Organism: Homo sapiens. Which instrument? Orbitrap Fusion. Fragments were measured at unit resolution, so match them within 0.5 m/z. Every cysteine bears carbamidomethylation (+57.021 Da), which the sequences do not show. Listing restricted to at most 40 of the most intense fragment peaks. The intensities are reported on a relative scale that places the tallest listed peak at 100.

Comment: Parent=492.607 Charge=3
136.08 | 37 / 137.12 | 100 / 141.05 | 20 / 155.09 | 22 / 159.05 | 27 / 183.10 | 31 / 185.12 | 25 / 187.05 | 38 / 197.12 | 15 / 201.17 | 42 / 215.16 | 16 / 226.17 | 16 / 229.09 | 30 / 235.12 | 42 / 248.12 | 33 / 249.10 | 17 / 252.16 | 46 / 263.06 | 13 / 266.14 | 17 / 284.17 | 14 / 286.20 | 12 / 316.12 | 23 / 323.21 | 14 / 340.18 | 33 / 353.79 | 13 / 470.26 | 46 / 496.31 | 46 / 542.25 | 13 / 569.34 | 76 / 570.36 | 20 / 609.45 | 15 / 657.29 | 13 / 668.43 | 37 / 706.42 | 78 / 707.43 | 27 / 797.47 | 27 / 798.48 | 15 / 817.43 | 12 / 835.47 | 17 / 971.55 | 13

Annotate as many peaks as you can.
y_1 155.09 | y_2 226.17 | y_3 340.18 | y_5 496.31 | y_6 609.45 | y_7 706.42 | y_7 2+ 353.79 | y_8 835.47 | y_9 971.55 | b_2 229.09 | y_1-H2O 137.12 | y_3-NH3 323.21 | y_8-H2O 817.43 | a_2 201.17 | y_10-NH3 2+ or y_10-H2O 2+ 542.25 | y_7 M+1 707.43

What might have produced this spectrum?
IDFEK(+8)EPLGVNAK(+8)
Probability correct: 0.99

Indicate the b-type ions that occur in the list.
b2.